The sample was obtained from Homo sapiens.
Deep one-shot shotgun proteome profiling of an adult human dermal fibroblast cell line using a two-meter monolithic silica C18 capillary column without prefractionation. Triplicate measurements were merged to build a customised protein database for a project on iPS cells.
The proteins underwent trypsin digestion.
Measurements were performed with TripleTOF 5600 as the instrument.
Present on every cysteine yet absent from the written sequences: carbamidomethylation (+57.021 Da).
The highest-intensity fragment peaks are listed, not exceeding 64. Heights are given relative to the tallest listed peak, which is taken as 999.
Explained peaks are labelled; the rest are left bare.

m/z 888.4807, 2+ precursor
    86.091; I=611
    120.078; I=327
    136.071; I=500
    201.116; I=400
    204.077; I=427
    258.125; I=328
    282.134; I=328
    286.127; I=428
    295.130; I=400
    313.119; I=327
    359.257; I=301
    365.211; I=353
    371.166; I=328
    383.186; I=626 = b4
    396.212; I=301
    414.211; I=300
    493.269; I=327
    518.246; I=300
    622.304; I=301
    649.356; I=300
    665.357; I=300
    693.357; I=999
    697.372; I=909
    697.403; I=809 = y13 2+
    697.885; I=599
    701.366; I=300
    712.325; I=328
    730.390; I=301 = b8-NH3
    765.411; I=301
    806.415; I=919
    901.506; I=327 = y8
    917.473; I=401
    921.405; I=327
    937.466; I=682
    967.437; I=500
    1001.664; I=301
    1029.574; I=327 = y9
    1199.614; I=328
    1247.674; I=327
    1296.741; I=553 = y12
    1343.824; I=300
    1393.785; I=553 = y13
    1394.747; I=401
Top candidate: [-17.0265]-QAVTPPGLQEAINDLVK, 0.90
Formula: C79H130N20O26
Intensity explained: 19%
Bonds covered: 4 of 16
Source protein: Phosphoacetylglucosamine mutase (PGM3, O95394)
Protein positions: 470-486
Organism: Homo sapiens
Neutral mass: 1774.947 Da
Residues whose order the peaks leave open: Q1-T4, P6-L8, E10-K17